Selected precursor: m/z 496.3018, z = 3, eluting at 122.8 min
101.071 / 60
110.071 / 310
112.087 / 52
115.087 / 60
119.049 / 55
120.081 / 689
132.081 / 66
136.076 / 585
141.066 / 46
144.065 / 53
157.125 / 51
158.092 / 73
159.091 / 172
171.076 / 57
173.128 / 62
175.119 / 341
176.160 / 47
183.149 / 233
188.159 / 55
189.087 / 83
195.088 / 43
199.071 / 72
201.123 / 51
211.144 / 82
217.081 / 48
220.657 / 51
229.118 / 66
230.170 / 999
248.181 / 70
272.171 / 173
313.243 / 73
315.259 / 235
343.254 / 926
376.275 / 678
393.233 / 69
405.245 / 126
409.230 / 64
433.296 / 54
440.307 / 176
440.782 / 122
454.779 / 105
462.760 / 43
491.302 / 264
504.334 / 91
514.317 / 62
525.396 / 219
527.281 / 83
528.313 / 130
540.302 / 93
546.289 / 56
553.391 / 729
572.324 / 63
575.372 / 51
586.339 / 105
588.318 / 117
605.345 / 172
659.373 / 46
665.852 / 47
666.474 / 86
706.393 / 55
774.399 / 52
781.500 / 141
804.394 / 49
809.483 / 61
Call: [TMT6plex]-LPLLDTNDK[TMT6plex], 99%
Error: +1.8 ppm
Explained intensity: 48%
Cleavages seen: 8 of 8
From protein: Maestro heat-like repeat-containing protein family member 1 (Mroh1, E0CZ22)
Protein's organism: Mus musculus
Residues whose order the peaks leave open: none
Ion assignments: [(230.170, "intact tag"), (315.259, "a1"), (343.254, "b1"), (376.275, "y1"), (440.307, "b2"), (491.302, "y2"), (525.396, "a3"), (540.302, "int. PLLDT"), (553.391, "b3"), (588.318, "y3-NH3"), (605.345, "y3"), (666.474, "b4"), (706.393, "y4"), (781.500, "b5"), (804.394, "y5-NH3")]

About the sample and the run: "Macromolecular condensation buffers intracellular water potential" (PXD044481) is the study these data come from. The origin of the sample is Mus musculus. Experimental condition: material: primary lung fibroblasts; tmt channels: control, hypoosmotic, hyperosmotic, low temperature, high temperature (duplicates) mixed in one run. Enzyme used for proteolysis: trypsin. Note that the data were acquired on Q Exactive with HCD fragmentation.